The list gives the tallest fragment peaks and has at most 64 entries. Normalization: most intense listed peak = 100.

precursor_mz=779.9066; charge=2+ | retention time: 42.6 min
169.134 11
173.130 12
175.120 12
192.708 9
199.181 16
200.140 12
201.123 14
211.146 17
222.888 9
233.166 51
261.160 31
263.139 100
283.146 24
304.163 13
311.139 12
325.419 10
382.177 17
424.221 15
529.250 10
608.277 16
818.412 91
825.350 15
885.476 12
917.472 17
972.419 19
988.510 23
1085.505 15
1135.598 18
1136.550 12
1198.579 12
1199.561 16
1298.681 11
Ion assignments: y7+ at 818.412; a2+ at 233.166; b2+ at 261.160; y9+ at 988.510; y10+ at 1135.598; y8+ at 917.472; int(YFA) at 382.177; y5+ at 608.277; b3+ at 424.221
Possible peptides:
* FLYFAVPLMSQDK - very strong
Modifications: none | Precursor error: +5.5 ppm | Explained intensity: 42% | Bond coverage: 6 of 12 | Measured neutral mass: 1557.799 Da | Order not fixed by the main ion series: F1-L2, P7-L8, M9-K13

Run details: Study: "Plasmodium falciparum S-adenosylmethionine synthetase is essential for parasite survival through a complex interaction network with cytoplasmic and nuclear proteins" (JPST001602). Conditions of this sample: organism: Plasmodium falciparum; strain: NF54; extract: streptavidin pull-down of biotinylated proteins; method: nanoLC-MS/MS Orbitrap Exploris 480 DDA positive mode. Protein digestion was performed with trypsin. Fragmentation = HCD.